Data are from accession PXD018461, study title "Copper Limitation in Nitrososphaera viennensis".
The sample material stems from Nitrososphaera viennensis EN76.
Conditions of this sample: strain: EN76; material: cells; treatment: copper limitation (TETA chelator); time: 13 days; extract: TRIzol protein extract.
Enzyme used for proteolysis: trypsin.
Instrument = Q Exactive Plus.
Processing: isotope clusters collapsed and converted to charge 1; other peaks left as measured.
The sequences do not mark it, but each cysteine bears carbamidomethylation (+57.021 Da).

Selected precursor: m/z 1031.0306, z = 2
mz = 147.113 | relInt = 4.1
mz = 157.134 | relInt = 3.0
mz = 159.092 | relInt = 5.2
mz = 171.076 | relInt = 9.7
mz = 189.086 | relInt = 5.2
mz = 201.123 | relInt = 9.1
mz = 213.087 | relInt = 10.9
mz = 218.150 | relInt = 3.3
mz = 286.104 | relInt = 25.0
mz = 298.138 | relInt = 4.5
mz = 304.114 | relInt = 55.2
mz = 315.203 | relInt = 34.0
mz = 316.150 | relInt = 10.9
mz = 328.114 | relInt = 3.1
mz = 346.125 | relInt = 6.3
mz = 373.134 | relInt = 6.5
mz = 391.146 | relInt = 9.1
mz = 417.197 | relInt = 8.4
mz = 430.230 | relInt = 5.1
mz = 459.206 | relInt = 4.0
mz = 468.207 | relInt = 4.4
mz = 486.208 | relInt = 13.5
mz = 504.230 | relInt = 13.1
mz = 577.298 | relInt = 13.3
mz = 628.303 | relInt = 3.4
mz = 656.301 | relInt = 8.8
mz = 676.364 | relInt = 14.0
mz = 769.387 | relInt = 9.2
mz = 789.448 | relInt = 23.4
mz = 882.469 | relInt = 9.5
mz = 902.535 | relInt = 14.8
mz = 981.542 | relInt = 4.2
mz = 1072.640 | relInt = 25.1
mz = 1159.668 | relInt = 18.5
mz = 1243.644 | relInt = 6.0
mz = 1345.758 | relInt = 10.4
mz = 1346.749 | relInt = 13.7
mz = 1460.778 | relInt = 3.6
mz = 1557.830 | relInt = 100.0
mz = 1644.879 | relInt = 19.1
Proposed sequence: STDLSPDWSGIILVFDPAK
Match confidence: 99%
Formula: C95H145N21O30
Precursor error: +0.0 ppm
Share of listed intensity explained: 79%
Bonds covered: 16 of 18
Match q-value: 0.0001
Species: Nitrososphaera viennensis
Measured neutral mass: 2060.047 Da
Order not shown by the fragments: S1-T2, G10-I11
Annotation: y_1 = 147.113 | y_2 = 218.150 | y_3 = 315.203 | y_4 = 430.230 | y_5 = 577.298 | y_6 = 676.364 | y_7 = 789.448 | y_8 = 902.535 | y_10 = 1072.640 | y_11 = 1159.668 | y_12 = 1345.758 | y_13 = 1460.778 | y_14 = 1557.830 | b_2 = 189.086 | b_3 = 304.114 | b_4 = 417.197 | b_5 = 504.230 | y_2-NH3 = 201.123 | b_2-H2O = 171.076 | b_3-H2O = 286.104 | PD internal = 213.087 | DLS-H2O internal = 298.138 | DLS internal = 316.150 | PDWSGI internal = 656.301 | imm W = 159.092